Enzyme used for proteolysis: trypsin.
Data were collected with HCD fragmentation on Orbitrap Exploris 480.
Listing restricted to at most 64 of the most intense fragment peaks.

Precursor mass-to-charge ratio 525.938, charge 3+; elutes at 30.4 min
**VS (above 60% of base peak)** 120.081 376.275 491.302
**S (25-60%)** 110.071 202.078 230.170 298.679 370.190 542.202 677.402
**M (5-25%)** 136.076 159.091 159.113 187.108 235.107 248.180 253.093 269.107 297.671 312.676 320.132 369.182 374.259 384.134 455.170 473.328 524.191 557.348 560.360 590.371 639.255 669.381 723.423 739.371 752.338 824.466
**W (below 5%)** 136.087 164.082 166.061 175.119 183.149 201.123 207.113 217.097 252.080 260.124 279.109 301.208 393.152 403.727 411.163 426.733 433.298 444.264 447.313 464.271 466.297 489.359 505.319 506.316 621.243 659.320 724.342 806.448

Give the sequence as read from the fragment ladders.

The neutral mass is 1574.792 Da for the 3+ precursor at m/z 525.938.

From the C-terminus, the y series, with water plus one proton (19.018) as its origin:
y1 376.275: +357.257 = K(+229.16)
y2 491.302: +115.027 = D
y3 590.371: +99.069 = V
y4 677.402: +87.031 = S
y5 824.466: +147.064 = F
Last y -> MH+ (whole peptide): 751.33 = a gap, left open

From the N-terminus, the b series, with one proton (1.007) as its origin:
b2 269.107: +268.100 = a gap (could be H + M, in either order)
b3 384.134: +115.027 = D
b4 455.170: +71.036 = A
b5 542.202: +87.032 = S
b6 639.255: +97.053 = P
b7 752.338: +113.083 = L/I

Partial sequence: [gap 268.100]DASPLFSVDK(+229.16). Leu and Ile weigh the same, so both are written L.

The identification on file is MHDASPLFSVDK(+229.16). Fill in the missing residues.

MH weighs 268.099, for the gap of 268.100.
The whole peptide comes to 1574.797 Da, against 1574.792 measured.

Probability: 99%
Peak assignments:
* 120.081 = immonium F
* 491.302 = y2
* 376.275 = y1
* 110.071 = immonium H
* 230.170 = whole tag
* 542.202 = b5
* 677.402 = y4
* 590.371 = y3
* 752.338 = b7
* 159.113 = int SV-28
* 524.191 = b5-18
* 269.107 = b2
* 384.134 = b3
* 320.132 = b6^2
* 824.466 = y5
* 639.255 = b6
* 253.093 = int HD
* 455.170 = b4
* 187.108 = int SV
* 235.107 = int FS
* 621.243 = b6-18
* 207.113 = int FS-28
* 217.097 = int FS-18
* 724.342 = a7
* 411.163 = int HDAS